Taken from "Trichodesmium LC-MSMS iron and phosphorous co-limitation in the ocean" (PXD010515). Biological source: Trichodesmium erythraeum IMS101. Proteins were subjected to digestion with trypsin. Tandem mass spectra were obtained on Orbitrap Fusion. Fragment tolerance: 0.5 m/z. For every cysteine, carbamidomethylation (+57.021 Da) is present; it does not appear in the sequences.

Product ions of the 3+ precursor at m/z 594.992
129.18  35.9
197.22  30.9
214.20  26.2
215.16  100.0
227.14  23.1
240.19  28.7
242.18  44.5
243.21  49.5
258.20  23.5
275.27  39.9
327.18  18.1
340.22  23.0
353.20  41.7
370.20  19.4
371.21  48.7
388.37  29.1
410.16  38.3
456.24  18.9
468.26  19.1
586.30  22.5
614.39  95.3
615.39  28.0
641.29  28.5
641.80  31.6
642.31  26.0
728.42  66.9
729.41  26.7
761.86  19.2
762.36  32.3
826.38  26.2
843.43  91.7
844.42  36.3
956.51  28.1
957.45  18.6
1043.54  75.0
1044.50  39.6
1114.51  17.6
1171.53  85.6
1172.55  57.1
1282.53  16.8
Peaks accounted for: 275.27 = y2 +KK | 388.37 = y3 +I | 614.39 = y5 +PE | 728.42 = y6 +N | 843.43 = y7 +D | 956.51 = y8 +L | 1043.54 = y9 +S | 1114.51 = y10 +A | 1171.53 = y11 +G | 586.30 = y11++ | 243.21 = b2 +LE | 371.21 = b3 +Q | 129.18 = y1-H2O | 258.20 = y2-NH3 | 370.20 = y3-H2O | 761.86 = y14-H2O++ | 353.20 = b3-H2O | 215.16 = a2 | 456.24 = a4 | 641.29 = y12-H2O++ or a6 | 826.38 = y7-NH3 or y15-H2O++ | 615.39 = y5 13C | 729.41 = y6 13C | 844.42 = y7 13C | 957.45 = y8 13C | 1044.50 = y9 13C | 1172.55 = y11 13C
Top candidate: LEQLQGASLDNPEIKK
ID confidence: 0.99
Molecular formula: C77H131N21O27
Calculated monoisotopic mass: 1781.9523 Da
Matched intensity: 77%
Backbone bonds with an ion: 11 of 15
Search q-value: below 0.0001
Source protein: peptidylprolyl isomerase (Tery_3559, Q10YN0)
Measured neutral mass: 1781.954 Da
Order not shown by the fragments: L1-E2, L4-Q5, P12-E13